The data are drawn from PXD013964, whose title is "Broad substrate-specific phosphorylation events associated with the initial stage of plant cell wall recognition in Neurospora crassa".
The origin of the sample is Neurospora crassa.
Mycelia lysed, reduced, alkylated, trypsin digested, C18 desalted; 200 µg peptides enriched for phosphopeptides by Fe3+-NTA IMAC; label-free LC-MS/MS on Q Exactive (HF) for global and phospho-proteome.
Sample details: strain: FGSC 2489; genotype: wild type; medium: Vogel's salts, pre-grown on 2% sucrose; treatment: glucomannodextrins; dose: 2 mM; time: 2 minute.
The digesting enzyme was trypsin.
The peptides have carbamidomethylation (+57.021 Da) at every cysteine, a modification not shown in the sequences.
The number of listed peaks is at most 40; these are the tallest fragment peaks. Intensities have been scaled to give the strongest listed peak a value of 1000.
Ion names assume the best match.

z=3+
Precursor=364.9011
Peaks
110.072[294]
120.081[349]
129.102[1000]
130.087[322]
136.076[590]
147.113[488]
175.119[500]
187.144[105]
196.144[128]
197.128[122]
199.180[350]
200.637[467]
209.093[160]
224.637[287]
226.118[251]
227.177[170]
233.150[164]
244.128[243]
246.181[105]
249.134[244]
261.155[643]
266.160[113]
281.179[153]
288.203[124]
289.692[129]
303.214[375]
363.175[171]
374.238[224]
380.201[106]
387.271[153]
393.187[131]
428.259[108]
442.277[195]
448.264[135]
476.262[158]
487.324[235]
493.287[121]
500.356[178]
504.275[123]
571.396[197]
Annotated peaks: y1-H2O = 129.102, y2 = 261.155, y1 = 147.113, y1-NH3 = 130.087, immonium H = 110.072, b2-NH3 = 249.134, y2-NH3 = 244.128, y4 = 487.324, y3 = 374.238, b3-NH3 = 363.175, b4-NH3 = 476.262, b4 = 493.287, b2 = 266.160, b3 = 380.201
Top hit: KHNLLLINK
Conf.: near certain, 99%
Theoretical neutral mass: 1091.6815 Da
Share of listed intensity explained: 43%
Bond coverage: 7 of 8
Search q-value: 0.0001
Source protein: Nucleolar GTP-binding protein 2 (NCU04166, Q1K6P4)
Organism: Neurospora crassa